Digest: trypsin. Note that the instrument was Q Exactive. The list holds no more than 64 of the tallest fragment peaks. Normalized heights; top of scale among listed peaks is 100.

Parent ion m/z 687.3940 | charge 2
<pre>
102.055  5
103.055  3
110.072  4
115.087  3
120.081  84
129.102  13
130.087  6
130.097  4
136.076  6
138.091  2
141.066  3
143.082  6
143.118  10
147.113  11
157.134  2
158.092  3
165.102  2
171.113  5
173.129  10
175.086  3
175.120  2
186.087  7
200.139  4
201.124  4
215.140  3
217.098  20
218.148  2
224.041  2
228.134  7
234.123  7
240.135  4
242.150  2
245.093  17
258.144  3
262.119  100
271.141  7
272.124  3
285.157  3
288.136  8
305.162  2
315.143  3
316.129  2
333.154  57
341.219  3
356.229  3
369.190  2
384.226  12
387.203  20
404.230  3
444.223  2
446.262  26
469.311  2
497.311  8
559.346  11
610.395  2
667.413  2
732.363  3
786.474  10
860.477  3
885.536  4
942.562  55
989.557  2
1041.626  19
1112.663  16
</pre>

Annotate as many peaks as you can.
  262.119 b2
  120.081 immonium F
  333.154 b3
  942.562 y9
  446.262 y4
  245.093 b2-NH3
  1112.663 y11
  129.102 y1-H2O
  384.226 internal GVNI
  147.113 y1
  559.346 y5
  786.474 y7
  143.118 internal AV-CO
  228.134 internal NI
  186.087 internal NA
  271.141 internal GVN
  234.123 a2
  130.087 y1-NH3
  102.055 immonium E
  171.113 internal AV
  200.139 internal NI-CO
  885.536 y8
  341.219 internal NII
  285.157 internal NAV
  315.143 b3-H2O
  258.144 y2-H2O
  158.092 internal NA-CO
  305.162 a3
  316.129 b3-NH3

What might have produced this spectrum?
1. FNAVGVNIILGEK 99%

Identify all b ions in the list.
b2 and b3.

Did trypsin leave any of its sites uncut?
Missed cleavages: none.